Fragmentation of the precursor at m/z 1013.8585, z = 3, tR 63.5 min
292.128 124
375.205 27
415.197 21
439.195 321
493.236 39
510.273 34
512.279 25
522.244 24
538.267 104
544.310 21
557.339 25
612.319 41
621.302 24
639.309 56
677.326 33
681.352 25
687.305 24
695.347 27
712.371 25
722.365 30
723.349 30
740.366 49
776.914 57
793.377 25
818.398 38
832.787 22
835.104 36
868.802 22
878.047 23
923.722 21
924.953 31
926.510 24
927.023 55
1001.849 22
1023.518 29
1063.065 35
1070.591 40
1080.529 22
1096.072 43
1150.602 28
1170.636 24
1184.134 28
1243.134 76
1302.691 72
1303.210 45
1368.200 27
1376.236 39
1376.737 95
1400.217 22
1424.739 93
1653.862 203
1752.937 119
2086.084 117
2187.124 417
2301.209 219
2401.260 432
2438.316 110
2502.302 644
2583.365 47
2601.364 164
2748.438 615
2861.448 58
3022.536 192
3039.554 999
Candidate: YQFVTTLTSM[Oxidation]VVTKPQEGEVEVANKPK
Match confidence: confident, 99%
PTMs: oxidation on M10
Precursor mass error: -3.2 ppm
Explained intensity: 75%
Observed mass: 3038.554 Da
Order not fixed by the main ion series: Y1-Q2, S9-M10, P15-E17, G18-V22, A23-K27
What each peak is:
b(2)	292.128
b(3)	439.195
a(4)	510.273
b(4)	538.267
y(5)	557.339
b(5)-H2O	621.302
b(5)	639.309
b(6)	740.366
y(14) 2+	776.914
y(17) 2+	926.510
b(9)-H2O	1023.518
y(10)	1070.591
y(21) 2+	1150.602
y(23)-NH3 2+	1243.134
y(13)	1424.739
y(15)	1653.862
y(16)	1752.937
y(19)	2086.084
y(20)	2187.124
y(22)	2401.260
y(23)-CH4SO	2438.316
y(23)	2502.302
y(24)-H2O	2583.365
y(24)	2601.364
y(25)	2748.438
precursor	3039.554

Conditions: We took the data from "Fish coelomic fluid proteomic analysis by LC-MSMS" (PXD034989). Proteins were proteolysed with trypsin. Instrument: timsTOF Pro.